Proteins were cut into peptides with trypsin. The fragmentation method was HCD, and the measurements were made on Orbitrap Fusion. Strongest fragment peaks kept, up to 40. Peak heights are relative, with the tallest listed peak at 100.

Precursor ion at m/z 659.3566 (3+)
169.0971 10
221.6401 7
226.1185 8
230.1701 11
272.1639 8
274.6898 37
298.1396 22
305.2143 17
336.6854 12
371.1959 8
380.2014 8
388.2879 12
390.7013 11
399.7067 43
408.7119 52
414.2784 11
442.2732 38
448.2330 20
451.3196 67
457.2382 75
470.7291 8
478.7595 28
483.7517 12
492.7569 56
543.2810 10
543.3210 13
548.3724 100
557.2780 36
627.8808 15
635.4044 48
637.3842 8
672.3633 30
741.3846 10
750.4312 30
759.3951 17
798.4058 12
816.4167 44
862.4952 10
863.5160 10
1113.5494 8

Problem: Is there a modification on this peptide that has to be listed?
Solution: Yes. To be listed: a TMTpro tag on the N-terminus and a TMTpro tag on K13.

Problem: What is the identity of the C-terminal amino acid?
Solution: Lysine (K).

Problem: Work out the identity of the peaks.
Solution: y1 (451.3196); y2 (548.3724); y2++ (274.6898); y3 (635.4044); y4 (750.4312); y5 (863.5160); b1 (442.2732); b1++ (221.6401); b2 (543.3210); b2++ (272.1639); b3 (672.3633); b3++ (336.6854); b4 (759.3951); b4++ (380.2014); b5 (816.4167); b5++ (408.7119); b6++ (457.2382); b7++ (492.7569); b8 (1113.5494); b8++ (557.2780); b4-H2O (741.3846); b4-H2O++ (371.1959); b5-H2O (798.4058); b5-H2O++ (399.7067); b6-H2O++ (448.2330); b7-H2O++ (483.7517); a1 (414.2784); internal-PA (169.0971); internal-GPA (226.1185); internal-PAE (298.1396); whole tag (305.2143)

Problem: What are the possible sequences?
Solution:
1. (+304.21)-HTESGPAELDSPK(+304.21), 0.99

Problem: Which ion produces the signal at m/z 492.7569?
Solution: The annotation at m/z 492.7569 is b7++, which stands for the first 7 residues (HTESGPA), charge 2+.